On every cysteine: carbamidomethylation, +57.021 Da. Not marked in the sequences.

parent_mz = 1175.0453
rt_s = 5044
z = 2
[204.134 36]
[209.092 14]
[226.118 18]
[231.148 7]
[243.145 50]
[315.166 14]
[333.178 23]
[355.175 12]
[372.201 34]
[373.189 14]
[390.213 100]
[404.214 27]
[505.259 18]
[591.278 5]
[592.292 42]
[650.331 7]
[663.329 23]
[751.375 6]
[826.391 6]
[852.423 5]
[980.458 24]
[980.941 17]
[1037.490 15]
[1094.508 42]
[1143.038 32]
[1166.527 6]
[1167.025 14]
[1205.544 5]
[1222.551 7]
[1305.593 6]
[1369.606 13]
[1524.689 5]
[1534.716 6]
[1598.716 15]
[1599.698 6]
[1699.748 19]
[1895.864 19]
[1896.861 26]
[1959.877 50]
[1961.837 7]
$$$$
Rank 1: NKFPYTTQM(+15.99)QGPNYASTAEGK (prob. 0.99)
Elemental formula: C102H153N27O35S
Theoretical neutral mass: 2348.0743 Da
Share of listed intensity explained: 88%
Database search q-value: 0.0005
Stretches of unproven order: N1-K2, P4-Y5, P12-N13, G20-K21
What each peak is: 204.134 = y_2; 333.178 = y_3; 404.214 = y_4; 505.259 = y_5; 592.292 = y_6; 663.329 = y_7; 826.391 = y_8; 1037.490 = y_10; 1094.508 = y_11; 1222.551 = y_12; 1369.606 = y_13; 1598.716 = y_15; 1699.748 = y_16; 1959.877 = y_18; 243.145 = b_2; 390.213 = b_3; 650.331 = b_5; 751.375 = b_6; 852.423 = b_7; 315.166 = y_3-H2O; 1205.544 = y_12-NH3; 1534.716 = y_15-CH4SO; 1895.864 = y_18-CH4SO; 226.118 = b_2-NH3; 372.201 = b_3-H2O; 373.189 = b_3-NH3; 1143.038 = parent-CH4SO²⁺; 1166.527 = parent-NH3²⁺; 591.278 = PYTTQ internal; 1167.025 = parent-NH3²⁺ 13C; 1896.861 = y_18-CH4SO 13C

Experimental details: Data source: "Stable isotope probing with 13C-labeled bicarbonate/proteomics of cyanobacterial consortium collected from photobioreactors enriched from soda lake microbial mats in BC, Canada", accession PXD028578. Sample origin: Phormidium sp. OSCR. The protease here was trypsin. Fragmentation by HCD; spectra measured on Q Exactive.